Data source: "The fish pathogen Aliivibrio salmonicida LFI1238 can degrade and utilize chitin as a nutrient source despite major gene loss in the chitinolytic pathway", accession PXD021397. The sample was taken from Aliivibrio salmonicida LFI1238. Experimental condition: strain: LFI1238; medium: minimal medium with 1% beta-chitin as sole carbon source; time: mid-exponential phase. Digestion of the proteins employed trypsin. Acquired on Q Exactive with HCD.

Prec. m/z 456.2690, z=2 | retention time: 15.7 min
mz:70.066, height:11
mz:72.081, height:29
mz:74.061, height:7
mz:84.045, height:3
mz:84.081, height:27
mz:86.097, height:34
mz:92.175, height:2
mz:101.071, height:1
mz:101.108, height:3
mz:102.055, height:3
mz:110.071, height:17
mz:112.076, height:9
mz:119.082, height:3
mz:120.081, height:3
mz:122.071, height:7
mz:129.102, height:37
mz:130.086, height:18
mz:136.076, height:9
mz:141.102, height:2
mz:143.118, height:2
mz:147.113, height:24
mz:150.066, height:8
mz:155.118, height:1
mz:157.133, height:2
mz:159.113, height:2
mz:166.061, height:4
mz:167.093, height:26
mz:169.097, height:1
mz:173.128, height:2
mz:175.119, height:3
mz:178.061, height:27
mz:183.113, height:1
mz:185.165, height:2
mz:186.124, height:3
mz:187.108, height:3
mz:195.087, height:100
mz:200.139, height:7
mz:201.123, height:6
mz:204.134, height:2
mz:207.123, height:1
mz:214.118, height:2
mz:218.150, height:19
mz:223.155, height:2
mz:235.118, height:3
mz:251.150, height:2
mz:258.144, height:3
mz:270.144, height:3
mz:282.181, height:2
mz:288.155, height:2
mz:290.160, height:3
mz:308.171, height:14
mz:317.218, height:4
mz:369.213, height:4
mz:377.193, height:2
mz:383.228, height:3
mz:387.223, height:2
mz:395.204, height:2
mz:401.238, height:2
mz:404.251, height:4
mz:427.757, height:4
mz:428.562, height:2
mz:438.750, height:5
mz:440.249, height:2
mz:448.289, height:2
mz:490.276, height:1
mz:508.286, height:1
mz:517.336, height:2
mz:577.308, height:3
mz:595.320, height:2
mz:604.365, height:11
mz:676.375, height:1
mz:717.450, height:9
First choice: GHISLSVAK (99%)
Formula: C40H70N12O12; Error: -0.2 ppm; Cleavages seen: 8 of 8; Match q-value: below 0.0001; From protein: YfcL protein (VSAL_I2172, B6EII7); Residues: 33-41; Taxon: Aliivibrio salmonicida; Measured neutral mass: 910.523 Da; Residues the ladder does not order: none
Marked peaks: 147.113 (y1), 218.150 (y2), 317.218 (y3), 404.251 (y4), 517.336 (y5), 604.365 (y6), 717.450 (y7), 427.757 (y8++), 195.087 (b2), 308.171 (b3), 395.204 (b4), 508.286 (b5), 595.320 (b6), 129.102 (y1-H2O), 130.086 (y1-NH3), 200.139 (y2-H2O), 201.123 (y2-NH3), 387.223 (y4-NH3), 290.160 (b3-H2O), 377.193 (b4-H2O), 490.276 (b5-H2O), 577.308 (b6-H2O), 676.375 (b7-H2O), 167.093 (a2), 159.113 (int. SV-CO), 169.097 (int. SV-H2O), 187.108 (int. SV), 223.155 (int. HI-CO), 251.150 (int. HI), 258.144 (int. SVA), 270.144 (int. SLS-H2O), 288.155 (int. SLS), 401.238 (int. ISLS), 72.081 (immonium V), 84.081 (immonium K-NH3), 86.097 (immonium L/I), 101.108 (immonium K), 110.071 (immonium H)